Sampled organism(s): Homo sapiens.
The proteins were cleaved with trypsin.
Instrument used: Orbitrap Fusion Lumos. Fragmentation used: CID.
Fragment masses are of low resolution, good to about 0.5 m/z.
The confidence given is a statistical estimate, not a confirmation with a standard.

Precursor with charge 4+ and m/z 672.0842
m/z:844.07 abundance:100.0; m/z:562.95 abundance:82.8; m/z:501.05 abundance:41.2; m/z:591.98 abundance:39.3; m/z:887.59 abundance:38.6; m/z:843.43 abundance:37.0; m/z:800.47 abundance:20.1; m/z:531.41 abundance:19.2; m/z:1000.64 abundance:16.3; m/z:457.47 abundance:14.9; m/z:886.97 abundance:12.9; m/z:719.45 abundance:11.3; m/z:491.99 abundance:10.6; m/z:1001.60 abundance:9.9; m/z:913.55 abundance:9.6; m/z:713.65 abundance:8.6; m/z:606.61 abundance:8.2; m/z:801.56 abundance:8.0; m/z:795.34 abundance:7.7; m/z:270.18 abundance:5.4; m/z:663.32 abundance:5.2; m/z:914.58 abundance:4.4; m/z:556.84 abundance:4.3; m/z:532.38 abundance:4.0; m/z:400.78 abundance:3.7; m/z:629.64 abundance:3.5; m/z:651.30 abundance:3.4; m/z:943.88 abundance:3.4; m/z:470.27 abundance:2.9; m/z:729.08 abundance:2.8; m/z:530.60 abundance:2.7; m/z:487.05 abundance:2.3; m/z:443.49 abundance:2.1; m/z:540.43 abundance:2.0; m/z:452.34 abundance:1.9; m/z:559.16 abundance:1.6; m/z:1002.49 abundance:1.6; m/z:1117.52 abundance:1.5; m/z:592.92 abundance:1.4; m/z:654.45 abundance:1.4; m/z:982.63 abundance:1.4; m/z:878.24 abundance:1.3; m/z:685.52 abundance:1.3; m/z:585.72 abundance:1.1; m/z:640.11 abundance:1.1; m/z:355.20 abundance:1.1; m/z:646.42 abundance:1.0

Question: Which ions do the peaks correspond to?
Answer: {"y9++": 606.61, "y10++ +I": 663.32, "y11++ +T": 713.65, "y12++ +Y": 795.34, "y12+++": 530.60, "y13++ +P": 843.43, "y13+++": 562.95, "y14++ +S": 886.97, "y14+++": 591.98, "y15++ +I": 943.88, "y15+++": 629.64, "y18+++ +PGD": 719.45, "b3 +(tmt)-ETA": 531.41, "b6 +PGD": 800.47, "b6++": 400.78, "b7 +I": 913.55, "b7++": 457.47, "b8 +S": 1000.64, "b8++": 501.05, "y2-H2O": 270.18, "b12-H2O++": 729.08, "b3 isotope": 532.38, "b6 isotope": 801.56, "b7 isotope": 914.58, "b8 isotope": 1001.60}

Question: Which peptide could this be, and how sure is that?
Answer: (tmt)-ETAPGDISPYTIPEEDRHC(cam)IR (prob. 0.99)

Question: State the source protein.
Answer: Importin-7 (IPO7, O95373), residues 72 to 92.

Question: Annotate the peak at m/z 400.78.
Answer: mz=400.78; ion=b6++; description=the first 6 residues (ETAPGD), charge 2+